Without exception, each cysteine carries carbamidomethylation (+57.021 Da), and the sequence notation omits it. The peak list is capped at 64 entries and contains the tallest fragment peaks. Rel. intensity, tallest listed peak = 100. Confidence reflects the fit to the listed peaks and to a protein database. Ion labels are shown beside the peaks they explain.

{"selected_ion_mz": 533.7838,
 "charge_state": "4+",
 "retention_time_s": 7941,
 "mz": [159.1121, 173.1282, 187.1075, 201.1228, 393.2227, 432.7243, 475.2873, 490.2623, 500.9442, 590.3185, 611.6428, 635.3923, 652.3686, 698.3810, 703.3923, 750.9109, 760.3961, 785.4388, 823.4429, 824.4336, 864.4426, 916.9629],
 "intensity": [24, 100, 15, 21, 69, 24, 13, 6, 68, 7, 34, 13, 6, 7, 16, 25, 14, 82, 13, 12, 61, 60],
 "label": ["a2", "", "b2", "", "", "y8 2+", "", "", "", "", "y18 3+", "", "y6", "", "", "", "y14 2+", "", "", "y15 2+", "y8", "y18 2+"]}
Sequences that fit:
- VSLGGAQGHYGIKPDLSTFGK	90%
Mods: none; Monoisotopic mass: 2131.1062 Da; Error: -0.1 ppm; Share of listed intensity explained: 36%; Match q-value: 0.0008; Species: Pseudomonas putida

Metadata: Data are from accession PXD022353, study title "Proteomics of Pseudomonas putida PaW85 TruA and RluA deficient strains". The sample material stems from Pseudomonas putida KT2440. The proteins were cleaved with trypsin. What were the spectra measured on? LTQ Orbitrap XL.